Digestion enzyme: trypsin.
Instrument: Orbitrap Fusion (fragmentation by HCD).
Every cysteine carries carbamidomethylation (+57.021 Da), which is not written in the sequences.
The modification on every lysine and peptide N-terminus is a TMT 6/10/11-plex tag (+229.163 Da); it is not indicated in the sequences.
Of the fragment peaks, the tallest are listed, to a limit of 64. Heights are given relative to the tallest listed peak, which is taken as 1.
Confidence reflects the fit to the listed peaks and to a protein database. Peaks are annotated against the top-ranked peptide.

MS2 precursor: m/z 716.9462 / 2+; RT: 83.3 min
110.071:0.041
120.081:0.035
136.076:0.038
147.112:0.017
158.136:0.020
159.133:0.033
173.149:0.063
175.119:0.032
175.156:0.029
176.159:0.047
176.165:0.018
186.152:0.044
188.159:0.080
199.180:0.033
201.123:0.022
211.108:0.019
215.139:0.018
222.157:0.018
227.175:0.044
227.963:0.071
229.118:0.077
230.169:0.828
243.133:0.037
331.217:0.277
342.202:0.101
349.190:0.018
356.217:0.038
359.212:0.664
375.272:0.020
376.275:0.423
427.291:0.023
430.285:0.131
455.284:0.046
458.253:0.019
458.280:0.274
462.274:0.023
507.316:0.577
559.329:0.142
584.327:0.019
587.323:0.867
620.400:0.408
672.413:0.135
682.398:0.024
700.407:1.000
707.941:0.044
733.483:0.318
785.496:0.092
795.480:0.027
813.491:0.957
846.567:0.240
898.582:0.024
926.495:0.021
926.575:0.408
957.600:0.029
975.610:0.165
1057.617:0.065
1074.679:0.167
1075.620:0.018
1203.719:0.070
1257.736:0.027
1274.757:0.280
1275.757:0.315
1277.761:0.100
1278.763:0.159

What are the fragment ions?
376.275 (y1 +K), 507.316 (y2 +M), 620.400 (y3 +I), 733.483 (y4 +L), 846.567 (y5 +L), 975.610 (y6 +E), 1074.679 (y7 +V), 359.212 (b1 +E), 458.280 (b2 +V), 587.323 (b3 +E), 700.407 (b4 +L), 813.491 (b5 +L), 926.575 (b6 +I), 1057.617 (b7 +M), 957.600 (y6-H2O), 682.398 (b4-H2O), 795.480 (b5-H2O), 331.217 (a1), 430.285 (a2), 559.329 (a3), 672.413 (a4), 785.496 (a5), 898.582 (a6), 707.941 (precursor-H2O²⁺), 199.180 (internal-LL-CO), 201.123 (internal-VE-CO), 211.108 (internal-VE-H2O), 215.139 (internal-EL-CO), 227.175 (internal-LL), 229.118 (internal-VE), 243.133 (internal-EL), 342.202 (internal-VEL), 356.217 (internal-ELL), 455.284 (internal-VELL), 230.169 (whole tag)

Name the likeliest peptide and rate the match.
- EVELLIMK (very high)

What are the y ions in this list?
y1, y2, y3, y4, y5, y6 and y7.

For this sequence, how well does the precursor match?
The error is +0.1 ppm, given a calculated m/z of 716.9461.

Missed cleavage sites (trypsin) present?
No, none.

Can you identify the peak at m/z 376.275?
That's y1 at m/z 376.275, in other words the last residue (K), charge 1+.